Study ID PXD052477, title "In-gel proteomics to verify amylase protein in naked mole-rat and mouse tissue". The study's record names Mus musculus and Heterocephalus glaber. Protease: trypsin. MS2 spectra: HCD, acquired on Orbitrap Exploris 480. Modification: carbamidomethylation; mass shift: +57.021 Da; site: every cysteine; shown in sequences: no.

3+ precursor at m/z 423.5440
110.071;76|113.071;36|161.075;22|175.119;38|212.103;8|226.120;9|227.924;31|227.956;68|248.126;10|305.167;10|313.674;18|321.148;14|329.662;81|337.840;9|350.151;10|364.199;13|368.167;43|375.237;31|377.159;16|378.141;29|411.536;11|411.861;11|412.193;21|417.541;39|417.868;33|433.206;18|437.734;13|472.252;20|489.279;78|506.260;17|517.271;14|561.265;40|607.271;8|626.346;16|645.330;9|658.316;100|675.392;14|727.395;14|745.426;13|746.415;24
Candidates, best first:
#1 QEHFTHNTVR (99%)
PTMs: none
Monoisotopic mass: 1267.6058 Da
Mass error: +3.5 ppm
Matched intensity: 42%
Cleavages seen: 7 of 9
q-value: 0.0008
Neutral mass: 1267.610 Da
Cleavage: one end was not made by the enzyme
Fragment matches:
y1	175.119
y3	375.237
y4	489.279
y5	626.346
y5^2	313.674
y6	727.395
y6^2	364.199
y7^2	437.734
y8^2	506.260
y4-17	472.252
b3-18	377.159
b3-17	378.141
precursor-18^3	417.541
precursor-17^3	417.868
imm(H)	110.071